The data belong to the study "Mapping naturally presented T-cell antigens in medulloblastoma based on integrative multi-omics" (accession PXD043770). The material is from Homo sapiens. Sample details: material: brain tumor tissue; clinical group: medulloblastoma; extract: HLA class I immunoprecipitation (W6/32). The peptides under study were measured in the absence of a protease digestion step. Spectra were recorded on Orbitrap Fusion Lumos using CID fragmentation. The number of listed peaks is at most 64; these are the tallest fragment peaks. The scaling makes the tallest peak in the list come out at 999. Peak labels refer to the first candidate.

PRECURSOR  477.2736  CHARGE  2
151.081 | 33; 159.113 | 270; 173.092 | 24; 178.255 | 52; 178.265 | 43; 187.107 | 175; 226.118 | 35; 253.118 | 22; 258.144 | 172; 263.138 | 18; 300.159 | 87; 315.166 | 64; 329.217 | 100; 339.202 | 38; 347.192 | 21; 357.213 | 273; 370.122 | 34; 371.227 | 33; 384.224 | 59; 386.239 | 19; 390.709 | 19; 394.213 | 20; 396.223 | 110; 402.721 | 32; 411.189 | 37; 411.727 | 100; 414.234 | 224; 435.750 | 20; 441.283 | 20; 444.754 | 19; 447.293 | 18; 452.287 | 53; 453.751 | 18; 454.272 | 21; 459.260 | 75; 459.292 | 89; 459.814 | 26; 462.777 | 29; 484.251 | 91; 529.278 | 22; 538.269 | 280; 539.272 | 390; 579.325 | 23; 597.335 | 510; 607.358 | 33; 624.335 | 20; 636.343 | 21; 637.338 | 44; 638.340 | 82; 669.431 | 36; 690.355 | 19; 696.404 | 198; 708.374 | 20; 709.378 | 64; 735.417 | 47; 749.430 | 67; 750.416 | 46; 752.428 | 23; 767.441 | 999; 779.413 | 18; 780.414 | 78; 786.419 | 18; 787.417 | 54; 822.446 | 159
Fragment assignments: a2 159.113 | b2 187.107 | b3 258.144 | a4 329.217 | b4-H2O 339.202 | y3 347.192 | b4 357.213 | y7^2 384.224 | b8-H2O^2 402.721 | b8^2 411.727 | b5-H2O 452.287 | y4 484.251 | y5-H2O 579.325 | y5 597.335 | b6 607.358 | y6 696.404 | b7 735.417 | y7-H2O 749.430 | y7-NH3 750.416 | y7 767.441 | b8 822.446
Candidate: SVAVIHQSL
Estimated probability: 0.99
Other candidates: none
Mods: none; Chemical formula: C42H72N12O13; Precursor mass error: -1.6 ppm; Matched intensity: 59%; Bonds covered: 7 of 8; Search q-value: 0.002; Taxon: Homo sapiens; Neutral mass: 952.533 Da
Probably co-isolated: ATAAVPKM[+15.9949]F (2+, m/z 476.25): b2 173.092 | b4 315.166 | b5 414.234 | y4 538.269 | y5 637.338 | y6 708.374 | y7 779.413 | b8 786.419